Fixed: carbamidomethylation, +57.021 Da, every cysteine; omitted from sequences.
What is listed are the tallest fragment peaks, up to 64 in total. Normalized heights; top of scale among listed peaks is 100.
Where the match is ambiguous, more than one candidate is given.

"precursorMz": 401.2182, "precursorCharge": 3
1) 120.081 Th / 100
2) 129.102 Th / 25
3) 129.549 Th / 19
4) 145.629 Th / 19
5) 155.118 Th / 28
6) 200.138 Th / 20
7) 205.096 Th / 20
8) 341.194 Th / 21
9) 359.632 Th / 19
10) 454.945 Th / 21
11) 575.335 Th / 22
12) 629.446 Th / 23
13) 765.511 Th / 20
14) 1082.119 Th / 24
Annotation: 341.19 (y(3) +HGK), 205.10 (b(2) +FG), 129.10 (y(1)-H2O), 120.08 (immonium F)
Peptide candidates:
1. FGVMLAELHGK, probability 60%
2. another sequence or form, probability 40%
Precursor neutral mass: 1200.633 Da

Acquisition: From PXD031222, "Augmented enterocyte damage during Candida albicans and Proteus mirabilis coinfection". The study covers Candida albicans and Proteus mirabilis HI4320. The sample: strain: HI4320; medium: KBM cell culture medium; treatment: none (unconditioned medium); time: 5 h. Protein cleavage by trypsin. MS used: Q Exactive HF.